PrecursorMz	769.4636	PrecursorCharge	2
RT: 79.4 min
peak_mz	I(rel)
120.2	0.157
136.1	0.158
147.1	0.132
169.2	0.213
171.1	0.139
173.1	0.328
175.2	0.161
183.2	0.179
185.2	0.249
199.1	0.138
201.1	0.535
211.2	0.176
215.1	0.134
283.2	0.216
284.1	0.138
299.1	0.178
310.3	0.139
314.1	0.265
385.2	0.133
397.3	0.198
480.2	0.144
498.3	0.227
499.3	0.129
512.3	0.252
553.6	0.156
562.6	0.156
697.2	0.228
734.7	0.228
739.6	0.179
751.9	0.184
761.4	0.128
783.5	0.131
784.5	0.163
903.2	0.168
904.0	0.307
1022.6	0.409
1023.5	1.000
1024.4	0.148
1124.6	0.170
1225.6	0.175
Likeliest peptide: SLLTTPAAPIVLVDK - highly likely
Formula: C71H124N16O21
Monoisotopic mass: 1536.9127 Da
Matched intensity: 30%
Cleavages seen: 6 of 14
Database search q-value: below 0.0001
Residues whose order the peaks leave open: S1-L2, P6-A8, P9-D14
Interpreted peaks:
- 201.1: b(2)
- 1022.6: y(10)
- 173.1: a(2)
- 314.1: b(3)
- 498.3: b(5)-H2O
- 397.3: b(4)-H2O
- 183.2: b(2)-H2O
- 562.6: y(11)++
- 147.1: y(1)
- 783.5: y(7)

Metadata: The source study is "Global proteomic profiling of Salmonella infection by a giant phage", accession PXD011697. The sample analysed here came from Salmonella phage SPN3US. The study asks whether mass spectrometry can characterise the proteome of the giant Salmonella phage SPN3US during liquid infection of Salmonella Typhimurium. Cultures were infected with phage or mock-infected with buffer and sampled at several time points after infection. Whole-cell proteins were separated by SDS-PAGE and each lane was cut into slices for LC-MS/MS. Experimental condition: material: cells; medium: M9CA medium with glucose. Protein digestion was performed with trypsin. Measured on Orbitrap Fusion Lumos. MS2 resolution: low (0.5 m/z tolerance).